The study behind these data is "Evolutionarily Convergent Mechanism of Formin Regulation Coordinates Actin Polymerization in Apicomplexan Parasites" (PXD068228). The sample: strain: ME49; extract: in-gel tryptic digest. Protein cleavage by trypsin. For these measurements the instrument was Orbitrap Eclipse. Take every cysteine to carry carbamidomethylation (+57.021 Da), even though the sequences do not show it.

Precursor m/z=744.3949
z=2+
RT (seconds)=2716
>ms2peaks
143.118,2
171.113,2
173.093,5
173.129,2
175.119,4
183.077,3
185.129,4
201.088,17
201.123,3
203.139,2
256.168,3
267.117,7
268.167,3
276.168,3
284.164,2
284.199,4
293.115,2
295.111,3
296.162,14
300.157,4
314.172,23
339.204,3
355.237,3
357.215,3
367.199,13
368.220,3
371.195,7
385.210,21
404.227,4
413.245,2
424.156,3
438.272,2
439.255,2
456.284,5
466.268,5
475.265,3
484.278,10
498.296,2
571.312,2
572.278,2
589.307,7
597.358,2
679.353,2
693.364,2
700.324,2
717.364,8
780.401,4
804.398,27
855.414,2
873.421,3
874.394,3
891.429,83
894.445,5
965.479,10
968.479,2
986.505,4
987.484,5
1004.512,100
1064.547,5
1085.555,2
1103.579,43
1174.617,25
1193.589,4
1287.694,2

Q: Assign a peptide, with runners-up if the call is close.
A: EALAVLSSQNAQTR
Chance of being right: 0.99

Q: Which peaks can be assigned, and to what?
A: 143.12 -> internal-AV-CO | 171.11 -> internal-AV | 173.09 -> a2 | 173.13 -> internal-LS-CO | 175.12 -> y1 | 183.08 -> b2-H2O | 185.13 -> internal-AL | 201.09 -> b2 | 201.12 -> internal-LS | 256.17 -> internal-ALA | 276.17 -> y2 | 284.20 -> internal-LAV | 296.16 -> b3-H2O | 314.17 -> b3 | 355.24 -> internal-ALAV | 357.22 -> a4 | 367.20 -> b4-H2O | 385.21 -> b4 | 404.23 -> y3 | 456.28 -> a5 | 466.27 -> b5-H2O | 475.27 -> y4 | 484.28 -> b5 | 572.28 -> y5-NH3 | 589.31 -> y5 | 597.36 -> b6 | 717.36 -> y6 | 804.40 -> y7 | 873.42 -> y8-H2O | 874.39 -> y8-NH3 | 891.43 -> y8 | 986.51 -> y9-H2O | 987.48 -> y9-NH3 | 1004.51 -> y9 | 1103.58 -> y10 | 1174.62 -> y11 | 1287.69 -> y12
Probably co-isolated: MYEVANSYVQQR [z=2] - 295.11 -> b2 | 424.16 -> b3 | 780.40 -> y6 | 894.45 -> y7 | 965.48 -> y8 | 1064.55 -> y9 | 1193.59 -> y10